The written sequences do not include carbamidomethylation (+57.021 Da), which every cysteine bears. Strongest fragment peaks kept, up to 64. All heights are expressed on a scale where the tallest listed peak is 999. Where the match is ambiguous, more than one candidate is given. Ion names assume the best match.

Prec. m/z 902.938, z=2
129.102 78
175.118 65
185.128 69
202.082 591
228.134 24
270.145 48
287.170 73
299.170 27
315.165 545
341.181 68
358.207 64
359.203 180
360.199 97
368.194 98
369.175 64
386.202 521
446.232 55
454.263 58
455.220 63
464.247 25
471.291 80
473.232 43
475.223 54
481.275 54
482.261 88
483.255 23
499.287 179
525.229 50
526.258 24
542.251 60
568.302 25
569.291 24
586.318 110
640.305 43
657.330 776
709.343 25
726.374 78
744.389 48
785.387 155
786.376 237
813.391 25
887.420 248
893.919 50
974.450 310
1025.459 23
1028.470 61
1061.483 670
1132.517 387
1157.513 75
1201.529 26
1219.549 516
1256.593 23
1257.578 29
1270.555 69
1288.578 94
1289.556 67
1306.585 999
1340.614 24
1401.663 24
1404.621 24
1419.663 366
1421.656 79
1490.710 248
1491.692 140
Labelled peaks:
y1	175.118
int(IA)	185.128
b2	202.082
int(NI)	228.134
a3	287.170
int(NIA)	299.170
b3	315.165
a4	358.207
y3	359.203
b4-H2O	368.194
b4-NH3	369.175
b4	386.202
y4	446.232
a5	471.291
b5-H2O	481.275
b5-NH3	482.261
b5	499.287
b6-H2O	568.302
b6-NH3	569.291
b6	586.318
y6-NH3	640.305
y6	657.330
b8-H2O	726.374
b8	744.389
y7	786.376
y8	887.420
y9	974.450
y10	1061.483
y11	1132.517
y12	1219.549
y13-H2O	1288.578
y13-NH3	1289.556
y13	1306.585
y14-H2O	1401.663
y14	1419.663
y15	1490.710
Best match: SNIALSSASSTEPNSPSR
Estimated probability: 0.99
Molecular formula: C72H121N23O31; Monoisotopic mass: 1803.8599 Da; Matched intensity: 84%; Bonds covered: 14 of 17; Residues the ladder does not order: S1-N2, P13-N14, P16-S17
Likely also present: LSAGAM(ox)VENEPNVDGQR/2 at m/z 901.92, with y3 360.199, y4 475.223, y7 785.387, y9 1028.470, y10 1157.513

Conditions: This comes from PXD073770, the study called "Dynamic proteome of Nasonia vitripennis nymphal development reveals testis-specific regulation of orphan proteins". The analysed material came from Nasonia vitripennis. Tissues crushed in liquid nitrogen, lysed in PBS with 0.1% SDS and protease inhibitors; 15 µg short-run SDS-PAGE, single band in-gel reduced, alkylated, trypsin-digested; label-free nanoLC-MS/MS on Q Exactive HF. Proteins were subjected to digestion with trypsin. Data acquired on Q Exactive HF.